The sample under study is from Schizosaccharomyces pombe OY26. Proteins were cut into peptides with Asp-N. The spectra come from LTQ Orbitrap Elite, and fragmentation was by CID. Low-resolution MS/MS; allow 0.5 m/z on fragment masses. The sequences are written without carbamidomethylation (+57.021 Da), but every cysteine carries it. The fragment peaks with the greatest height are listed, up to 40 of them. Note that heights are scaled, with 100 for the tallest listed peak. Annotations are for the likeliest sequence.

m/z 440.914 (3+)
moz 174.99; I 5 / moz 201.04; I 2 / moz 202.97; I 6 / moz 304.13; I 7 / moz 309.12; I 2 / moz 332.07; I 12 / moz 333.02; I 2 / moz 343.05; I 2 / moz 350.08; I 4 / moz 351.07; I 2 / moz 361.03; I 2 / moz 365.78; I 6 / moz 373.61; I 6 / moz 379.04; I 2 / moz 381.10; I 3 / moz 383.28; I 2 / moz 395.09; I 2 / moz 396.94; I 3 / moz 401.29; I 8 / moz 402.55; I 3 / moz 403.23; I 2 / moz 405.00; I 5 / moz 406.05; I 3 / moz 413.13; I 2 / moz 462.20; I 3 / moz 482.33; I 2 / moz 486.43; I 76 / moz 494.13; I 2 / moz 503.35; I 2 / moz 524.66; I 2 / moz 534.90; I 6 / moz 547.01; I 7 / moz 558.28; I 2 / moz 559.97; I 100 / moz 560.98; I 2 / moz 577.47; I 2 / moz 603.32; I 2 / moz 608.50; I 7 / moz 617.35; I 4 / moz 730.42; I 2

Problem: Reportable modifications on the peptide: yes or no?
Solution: No reportable modification.

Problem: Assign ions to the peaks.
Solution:
- y4, 503.35
- y5, 617.35
- y6^2, 365.78
- y7^2, 401.29
- y9^2, 486.43
- y10^2, 559.97
- y11^2, 603.32
- b2, 202.97
- b3, 350.08
- b3-H2O, 332.07
- a2, 174.99

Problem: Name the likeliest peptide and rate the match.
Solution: DSFVAALNSRLK - 0.99

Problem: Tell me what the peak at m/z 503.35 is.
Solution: Assignment for m/z 503.35: y4, i.e. the last 4 residues (SRLK), charge 1+.

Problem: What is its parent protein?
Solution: Vacuolar transporter chaperone complex subunit 4 (vtc4, P78810), residues 566 to 577.